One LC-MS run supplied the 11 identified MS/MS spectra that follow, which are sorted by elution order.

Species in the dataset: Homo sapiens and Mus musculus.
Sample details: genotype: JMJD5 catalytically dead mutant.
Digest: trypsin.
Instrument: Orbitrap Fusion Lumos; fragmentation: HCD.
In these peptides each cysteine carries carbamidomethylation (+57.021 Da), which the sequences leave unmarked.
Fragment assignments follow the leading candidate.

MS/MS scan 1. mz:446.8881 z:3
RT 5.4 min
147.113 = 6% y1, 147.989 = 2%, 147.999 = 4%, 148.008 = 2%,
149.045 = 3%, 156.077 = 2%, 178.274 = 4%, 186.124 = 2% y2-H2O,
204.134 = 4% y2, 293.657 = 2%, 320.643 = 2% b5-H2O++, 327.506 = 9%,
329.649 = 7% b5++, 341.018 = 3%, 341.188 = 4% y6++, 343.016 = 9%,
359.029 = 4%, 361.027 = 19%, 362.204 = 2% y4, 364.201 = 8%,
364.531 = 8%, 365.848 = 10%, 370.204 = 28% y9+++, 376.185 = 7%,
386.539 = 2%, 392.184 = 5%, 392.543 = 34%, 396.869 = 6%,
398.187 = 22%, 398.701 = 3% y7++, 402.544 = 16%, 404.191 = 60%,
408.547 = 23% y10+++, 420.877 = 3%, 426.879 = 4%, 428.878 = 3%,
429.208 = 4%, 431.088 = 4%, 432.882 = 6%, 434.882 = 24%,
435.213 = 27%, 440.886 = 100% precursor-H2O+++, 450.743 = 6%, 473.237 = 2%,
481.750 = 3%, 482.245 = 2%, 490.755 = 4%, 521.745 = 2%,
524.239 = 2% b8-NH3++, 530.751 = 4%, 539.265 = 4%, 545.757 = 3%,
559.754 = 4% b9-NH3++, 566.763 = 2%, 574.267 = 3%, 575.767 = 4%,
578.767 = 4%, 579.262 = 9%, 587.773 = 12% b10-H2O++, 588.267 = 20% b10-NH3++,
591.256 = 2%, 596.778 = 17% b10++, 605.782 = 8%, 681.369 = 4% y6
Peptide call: DDRRDRYSAGK
Confidence: 0.99

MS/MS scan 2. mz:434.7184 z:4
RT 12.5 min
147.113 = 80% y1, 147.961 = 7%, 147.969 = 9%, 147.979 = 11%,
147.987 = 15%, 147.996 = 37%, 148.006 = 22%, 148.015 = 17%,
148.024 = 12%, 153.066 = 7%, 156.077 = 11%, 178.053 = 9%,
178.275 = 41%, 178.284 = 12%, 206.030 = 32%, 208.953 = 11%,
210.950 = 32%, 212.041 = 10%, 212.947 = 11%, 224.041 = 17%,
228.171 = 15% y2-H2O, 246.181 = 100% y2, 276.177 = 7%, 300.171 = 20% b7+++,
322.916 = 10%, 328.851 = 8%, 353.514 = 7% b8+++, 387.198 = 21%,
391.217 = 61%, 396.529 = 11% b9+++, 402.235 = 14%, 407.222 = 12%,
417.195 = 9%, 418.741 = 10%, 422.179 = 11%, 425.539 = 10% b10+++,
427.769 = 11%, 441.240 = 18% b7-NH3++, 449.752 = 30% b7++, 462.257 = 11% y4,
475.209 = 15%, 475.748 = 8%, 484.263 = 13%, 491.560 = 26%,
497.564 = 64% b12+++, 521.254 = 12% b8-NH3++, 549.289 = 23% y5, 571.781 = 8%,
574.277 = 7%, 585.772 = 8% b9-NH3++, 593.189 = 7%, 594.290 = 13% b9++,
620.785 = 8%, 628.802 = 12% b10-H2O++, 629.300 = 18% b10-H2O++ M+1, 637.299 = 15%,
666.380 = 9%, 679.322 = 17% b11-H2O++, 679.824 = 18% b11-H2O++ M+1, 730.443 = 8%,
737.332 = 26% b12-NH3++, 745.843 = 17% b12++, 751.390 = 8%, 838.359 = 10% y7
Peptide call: NRRRLSDCESTDVK
Confidence: 0.90

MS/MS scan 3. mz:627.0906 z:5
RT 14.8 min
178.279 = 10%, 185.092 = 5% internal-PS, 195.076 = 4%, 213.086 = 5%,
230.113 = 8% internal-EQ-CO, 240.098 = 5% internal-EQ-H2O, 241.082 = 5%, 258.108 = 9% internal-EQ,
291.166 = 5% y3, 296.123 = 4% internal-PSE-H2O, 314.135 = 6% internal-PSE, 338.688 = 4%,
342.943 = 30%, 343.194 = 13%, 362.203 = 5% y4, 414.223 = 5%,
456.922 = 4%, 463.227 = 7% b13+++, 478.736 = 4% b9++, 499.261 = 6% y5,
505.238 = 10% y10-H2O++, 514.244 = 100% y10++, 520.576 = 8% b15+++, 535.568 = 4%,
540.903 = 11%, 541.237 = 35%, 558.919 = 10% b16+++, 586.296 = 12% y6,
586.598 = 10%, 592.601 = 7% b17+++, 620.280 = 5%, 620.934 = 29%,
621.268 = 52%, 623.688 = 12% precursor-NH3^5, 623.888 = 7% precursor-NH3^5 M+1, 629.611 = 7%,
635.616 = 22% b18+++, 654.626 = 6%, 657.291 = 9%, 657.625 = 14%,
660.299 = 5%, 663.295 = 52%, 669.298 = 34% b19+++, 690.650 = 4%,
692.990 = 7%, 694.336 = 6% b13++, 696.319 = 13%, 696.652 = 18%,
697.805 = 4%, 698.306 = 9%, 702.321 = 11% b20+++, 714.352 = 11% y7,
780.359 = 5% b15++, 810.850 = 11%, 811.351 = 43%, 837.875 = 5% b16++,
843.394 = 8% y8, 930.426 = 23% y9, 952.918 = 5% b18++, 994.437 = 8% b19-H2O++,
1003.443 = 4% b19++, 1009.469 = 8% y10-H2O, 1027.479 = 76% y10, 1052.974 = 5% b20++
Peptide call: GRGQRGNTESKTDGDDTETVPSEQSHASGK
Confidence: 0.99

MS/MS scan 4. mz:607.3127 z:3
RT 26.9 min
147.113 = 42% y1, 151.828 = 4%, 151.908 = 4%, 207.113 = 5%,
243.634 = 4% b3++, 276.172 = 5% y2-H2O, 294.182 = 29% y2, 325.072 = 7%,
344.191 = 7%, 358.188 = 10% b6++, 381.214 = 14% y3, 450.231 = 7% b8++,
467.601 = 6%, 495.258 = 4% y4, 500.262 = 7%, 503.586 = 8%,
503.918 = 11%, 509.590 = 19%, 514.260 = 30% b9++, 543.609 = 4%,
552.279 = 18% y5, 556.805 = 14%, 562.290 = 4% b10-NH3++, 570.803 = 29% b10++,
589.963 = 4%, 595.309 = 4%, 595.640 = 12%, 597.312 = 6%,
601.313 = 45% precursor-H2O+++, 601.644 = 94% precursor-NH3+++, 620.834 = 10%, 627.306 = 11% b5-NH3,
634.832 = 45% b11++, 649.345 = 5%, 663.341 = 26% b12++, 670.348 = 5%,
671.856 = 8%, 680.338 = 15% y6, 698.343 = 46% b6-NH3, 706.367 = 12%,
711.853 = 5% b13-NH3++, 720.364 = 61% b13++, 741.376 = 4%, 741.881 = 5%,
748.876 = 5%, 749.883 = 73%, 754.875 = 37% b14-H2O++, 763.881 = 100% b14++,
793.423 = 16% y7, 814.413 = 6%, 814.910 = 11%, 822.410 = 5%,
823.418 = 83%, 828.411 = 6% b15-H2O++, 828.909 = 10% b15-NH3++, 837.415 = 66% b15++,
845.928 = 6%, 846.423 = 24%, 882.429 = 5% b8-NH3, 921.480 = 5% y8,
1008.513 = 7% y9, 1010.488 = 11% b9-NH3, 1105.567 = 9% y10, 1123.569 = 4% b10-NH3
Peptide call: (ac)-MRRSAAPSQLQGNSFK
Confidence: 0.99

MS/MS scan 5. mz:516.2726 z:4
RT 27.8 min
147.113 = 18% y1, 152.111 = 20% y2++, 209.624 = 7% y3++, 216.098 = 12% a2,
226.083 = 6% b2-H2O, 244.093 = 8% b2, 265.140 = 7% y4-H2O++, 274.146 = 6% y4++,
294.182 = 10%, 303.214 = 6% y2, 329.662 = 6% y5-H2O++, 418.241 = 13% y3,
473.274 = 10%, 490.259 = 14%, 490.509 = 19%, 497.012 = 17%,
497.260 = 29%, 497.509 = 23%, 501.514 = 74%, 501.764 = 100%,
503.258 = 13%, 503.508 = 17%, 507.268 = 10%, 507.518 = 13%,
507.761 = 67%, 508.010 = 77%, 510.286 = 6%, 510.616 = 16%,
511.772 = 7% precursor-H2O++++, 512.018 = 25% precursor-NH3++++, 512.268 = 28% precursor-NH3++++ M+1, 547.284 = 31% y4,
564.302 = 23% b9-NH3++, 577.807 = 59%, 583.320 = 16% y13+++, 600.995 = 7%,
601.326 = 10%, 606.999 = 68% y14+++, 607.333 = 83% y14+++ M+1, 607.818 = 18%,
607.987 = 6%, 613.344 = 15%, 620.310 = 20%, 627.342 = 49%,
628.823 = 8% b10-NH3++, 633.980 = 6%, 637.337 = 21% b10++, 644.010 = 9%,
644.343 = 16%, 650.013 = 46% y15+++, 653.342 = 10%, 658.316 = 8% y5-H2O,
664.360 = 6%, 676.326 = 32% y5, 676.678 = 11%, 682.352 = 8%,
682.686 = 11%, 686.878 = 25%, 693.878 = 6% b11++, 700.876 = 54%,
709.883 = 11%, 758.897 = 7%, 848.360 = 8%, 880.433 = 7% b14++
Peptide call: NEALIRRYQEIEEDRK
Confidence: 0.99

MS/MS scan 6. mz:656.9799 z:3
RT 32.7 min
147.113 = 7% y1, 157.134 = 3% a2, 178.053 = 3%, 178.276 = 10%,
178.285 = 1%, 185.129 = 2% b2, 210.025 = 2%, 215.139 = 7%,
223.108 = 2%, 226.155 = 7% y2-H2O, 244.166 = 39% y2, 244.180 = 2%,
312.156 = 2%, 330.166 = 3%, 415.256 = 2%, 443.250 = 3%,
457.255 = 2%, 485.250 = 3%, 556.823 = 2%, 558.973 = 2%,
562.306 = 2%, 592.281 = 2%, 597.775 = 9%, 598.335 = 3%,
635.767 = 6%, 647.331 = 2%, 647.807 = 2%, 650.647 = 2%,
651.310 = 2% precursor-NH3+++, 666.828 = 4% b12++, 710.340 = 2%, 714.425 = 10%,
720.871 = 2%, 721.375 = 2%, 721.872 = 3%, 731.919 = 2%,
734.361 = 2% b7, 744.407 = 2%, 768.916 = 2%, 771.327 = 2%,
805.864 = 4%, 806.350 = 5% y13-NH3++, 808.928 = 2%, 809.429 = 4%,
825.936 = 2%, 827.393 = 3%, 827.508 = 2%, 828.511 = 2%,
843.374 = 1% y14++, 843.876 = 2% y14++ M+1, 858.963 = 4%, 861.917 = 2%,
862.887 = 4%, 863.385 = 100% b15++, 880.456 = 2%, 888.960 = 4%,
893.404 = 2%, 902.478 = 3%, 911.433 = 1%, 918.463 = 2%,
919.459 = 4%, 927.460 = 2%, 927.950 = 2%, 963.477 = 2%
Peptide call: ALVGDFMNRRGDYDDPK
Confidence: 0.90

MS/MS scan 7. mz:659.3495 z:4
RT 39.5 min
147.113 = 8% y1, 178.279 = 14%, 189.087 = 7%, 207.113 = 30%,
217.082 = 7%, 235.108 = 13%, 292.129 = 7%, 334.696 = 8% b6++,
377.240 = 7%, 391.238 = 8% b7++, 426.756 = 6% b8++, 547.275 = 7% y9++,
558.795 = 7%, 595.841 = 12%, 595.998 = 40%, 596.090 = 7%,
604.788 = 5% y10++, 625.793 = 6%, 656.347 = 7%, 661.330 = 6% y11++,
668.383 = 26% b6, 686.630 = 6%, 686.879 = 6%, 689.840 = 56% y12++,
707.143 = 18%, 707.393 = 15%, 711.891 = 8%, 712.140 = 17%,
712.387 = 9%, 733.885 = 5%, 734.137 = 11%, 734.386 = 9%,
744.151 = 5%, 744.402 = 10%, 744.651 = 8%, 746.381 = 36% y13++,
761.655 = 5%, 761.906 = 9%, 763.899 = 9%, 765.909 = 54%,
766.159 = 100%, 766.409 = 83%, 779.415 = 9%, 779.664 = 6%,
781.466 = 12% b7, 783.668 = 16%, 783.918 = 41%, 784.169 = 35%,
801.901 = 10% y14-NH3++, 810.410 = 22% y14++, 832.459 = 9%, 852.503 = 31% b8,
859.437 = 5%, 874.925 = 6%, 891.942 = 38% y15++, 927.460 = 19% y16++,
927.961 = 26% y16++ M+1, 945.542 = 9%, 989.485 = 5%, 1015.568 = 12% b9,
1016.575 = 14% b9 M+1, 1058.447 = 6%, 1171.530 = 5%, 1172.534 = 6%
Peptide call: VRGLQNLAYQLGLDESREMTRGK
Confidence: 0.90

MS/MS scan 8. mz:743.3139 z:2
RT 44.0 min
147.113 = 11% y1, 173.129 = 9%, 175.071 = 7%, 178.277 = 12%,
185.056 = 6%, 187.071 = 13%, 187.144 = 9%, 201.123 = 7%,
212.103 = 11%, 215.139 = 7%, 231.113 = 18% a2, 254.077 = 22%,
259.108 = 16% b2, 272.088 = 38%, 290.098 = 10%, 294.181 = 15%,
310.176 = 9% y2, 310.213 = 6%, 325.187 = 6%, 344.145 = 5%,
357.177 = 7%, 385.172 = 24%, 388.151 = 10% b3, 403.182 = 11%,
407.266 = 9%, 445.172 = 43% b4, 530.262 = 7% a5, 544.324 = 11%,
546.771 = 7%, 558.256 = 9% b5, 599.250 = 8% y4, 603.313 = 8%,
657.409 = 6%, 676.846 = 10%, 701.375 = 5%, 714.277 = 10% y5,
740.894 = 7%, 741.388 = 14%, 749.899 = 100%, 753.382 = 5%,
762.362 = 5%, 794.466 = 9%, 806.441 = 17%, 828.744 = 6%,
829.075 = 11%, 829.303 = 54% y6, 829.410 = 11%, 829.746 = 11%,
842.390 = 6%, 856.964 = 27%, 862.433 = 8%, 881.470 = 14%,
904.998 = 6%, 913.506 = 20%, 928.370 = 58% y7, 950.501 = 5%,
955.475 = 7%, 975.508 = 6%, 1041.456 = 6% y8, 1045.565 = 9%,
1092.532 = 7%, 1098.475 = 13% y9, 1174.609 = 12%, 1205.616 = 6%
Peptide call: (pyro)-QFEGLVDDCEYK
Confidence: 0.99

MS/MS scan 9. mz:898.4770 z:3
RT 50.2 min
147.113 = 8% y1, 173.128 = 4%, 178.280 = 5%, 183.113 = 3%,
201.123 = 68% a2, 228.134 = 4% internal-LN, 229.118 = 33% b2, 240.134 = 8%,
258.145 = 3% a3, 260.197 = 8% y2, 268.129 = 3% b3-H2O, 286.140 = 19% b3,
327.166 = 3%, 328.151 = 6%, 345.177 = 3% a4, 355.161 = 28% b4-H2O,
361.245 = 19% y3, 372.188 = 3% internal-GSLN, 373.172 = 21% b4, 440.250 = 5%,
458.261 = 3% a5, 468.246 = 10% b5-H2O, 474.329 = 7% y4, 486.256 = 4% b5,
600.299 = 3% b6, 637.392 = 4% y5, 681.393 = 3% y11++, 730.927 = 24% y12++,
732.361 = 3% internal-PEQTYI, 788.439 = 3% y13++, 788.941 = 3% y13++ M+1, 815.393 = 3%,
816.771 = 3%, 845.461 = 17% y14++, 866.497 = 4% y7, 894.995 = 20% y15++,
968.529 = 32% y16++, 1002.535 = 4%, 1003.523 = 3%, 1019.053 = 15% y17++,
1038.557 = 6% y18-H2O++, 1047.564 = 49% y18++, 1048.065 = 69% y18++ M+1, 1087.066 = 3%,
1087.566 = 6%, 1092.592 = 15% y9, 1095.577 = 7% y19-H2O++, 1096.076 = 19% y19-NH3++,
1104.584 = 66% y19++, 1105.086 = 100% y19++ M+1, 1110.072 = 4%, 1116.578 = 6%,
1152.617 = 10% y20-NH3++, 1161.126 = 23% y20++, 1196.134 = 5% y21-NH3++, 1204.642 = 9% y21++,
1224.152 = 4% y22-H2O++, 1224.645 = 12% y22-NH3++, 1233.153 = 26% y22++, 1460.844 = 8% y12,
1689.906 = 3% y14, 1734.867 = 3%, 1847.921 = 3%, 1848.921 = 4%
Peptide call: DLGSLNGTFVNDVRIPEQTYITLK
Confidence: 0.99

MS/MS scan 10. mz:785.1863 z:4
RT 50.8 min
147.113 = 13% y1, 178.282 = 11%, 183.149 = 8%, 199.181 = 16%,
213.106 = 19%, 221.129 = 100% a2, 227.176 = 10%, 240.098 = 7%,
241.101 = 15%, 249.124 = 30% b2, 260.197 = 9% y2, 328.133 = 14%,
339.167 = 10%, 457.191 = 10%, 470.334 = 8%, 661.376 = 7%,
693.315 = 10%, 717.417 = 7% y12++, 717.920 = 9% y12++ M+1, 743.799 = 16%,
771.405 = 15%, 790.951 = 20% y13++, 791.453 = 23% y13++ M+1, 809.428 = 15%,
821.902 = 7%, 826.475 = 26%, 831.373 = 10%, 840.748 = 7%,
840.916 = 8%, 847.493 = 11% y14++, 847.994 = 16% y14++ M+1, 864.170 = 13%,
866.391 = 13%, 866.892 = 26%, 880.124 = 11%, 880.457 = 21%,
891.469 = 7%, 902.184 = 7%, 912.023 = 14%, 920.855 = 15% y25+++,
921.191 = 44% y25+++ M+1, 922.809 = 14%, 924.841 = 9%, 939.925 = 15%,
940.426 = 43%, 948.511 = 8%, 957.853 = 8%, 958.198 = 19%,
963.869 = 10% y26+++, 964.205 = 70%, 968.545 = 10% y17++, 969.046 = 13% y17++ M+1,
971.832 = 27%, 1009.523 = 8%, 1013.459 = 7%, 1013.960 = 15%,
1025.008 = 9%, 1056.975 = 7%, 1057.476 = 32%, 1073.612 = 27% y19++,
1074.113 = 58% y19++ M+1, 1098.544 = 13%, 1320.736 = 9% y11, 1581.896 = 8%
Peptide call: TFEGNLTTKPINGAIFIFNPRTGQLFLK
Confidence: 0.90

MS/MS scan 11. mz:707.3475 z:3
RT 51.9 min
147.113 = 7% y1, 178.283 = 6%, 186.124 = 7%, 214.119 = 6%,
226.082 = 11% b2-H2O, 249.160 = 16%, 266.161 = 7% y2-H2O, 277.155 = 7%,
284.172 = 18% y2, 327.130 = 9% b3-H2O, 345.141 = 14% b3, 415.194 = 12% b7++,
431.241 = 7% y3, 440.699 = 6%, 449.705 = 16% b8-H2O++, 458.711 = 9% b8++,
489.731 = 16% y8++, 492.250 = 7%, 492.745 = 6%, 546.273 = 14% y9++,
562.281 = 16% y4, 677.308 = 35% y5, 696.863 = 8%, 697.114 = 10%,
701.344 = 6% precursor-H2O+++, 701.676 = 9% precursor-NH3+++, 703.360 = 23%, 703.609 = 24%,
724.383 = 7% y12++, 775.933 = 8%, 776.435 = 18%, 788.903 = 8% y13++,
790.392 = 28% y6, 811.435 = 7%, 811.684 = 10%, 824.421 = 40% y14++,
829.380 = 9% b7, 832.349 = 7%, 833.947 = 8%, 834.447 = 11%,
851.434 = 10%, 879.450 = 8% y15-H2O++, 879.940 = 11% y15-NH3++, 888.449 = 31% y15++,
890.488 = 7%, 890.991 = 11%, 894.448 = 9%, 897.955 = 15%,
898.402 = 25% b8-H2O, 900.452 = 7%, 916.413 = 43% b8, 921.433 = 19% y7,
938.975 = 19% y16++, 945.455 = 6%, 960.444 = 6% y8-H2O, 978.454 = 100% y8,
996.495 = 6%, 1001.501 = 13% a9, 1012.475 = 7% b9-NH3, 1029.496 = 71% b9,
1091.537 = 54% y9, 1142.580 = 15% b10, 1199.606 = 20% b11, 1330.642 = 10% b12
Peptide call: (ac)-SNTQAERSIIGMIDMFHK
Confidence: 0.99